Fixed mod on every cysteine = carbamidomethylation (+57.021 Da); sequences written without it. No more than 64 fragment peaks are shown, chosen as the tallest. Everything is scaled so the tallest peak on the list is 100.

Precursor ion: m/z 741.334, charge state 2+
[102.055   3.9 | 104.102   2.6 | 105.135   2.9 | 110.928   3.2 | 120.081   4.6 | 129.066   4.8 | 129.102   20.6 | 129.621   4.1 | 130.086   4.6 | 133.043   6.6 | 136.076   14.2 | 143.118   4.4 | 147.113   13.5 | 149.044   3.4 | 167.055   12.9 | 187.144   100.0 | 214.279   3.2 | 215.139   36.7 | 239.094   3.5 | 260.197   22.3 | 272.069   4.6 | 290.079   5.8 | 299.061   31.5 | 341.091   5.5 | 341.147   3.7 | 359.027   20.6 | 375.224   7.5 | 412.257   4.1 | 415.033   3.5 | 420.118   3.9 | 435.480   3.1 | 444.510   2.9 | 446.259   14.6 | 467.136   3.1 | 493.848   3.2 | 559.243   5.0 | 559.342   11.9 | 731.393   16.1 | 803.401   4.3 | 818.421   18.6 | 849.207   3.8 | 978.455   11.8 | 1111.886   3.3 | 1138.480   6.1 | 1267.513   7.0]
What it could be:
  TLECCSGDLADLK (prob. 99%)
Modified residues: only the fixed ones
Molecular formula: C59H100N16O24S2
Calculated mass: 1480.6538 Da
Share of listed intensity explained: 66%
Bond coverage: 10 of 12
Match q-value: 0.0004
Observed mass: 1480.653 Da
Order not shown by the fragments: T1-L2, G7-D8
Fragment ions:
immonium E: 102.06
y1-H2O: 129.10
y1-NH3: 130.09
immonium C(cam): 133.04
y1: 147.11
a2: 187.14
b2: 215.14
y2: 260.20
int(EC-H2O): 272.07
int(EC): 290.08
y3: 375.22
int(CSGD): 420.12
y4: 446.26
y5: 559.34
y7: 731.39
y8: 818.42
y9: 978.46
y10: 1138.48
y11: 1267.51

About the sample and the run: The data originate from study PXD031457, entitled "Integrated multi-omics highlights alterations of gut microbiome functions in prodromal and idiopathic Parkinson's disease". Sample conditions: organism: human gut metagenome; material: feces. Digestion enzyme: trypsin. Instrument | Q Exactive HF.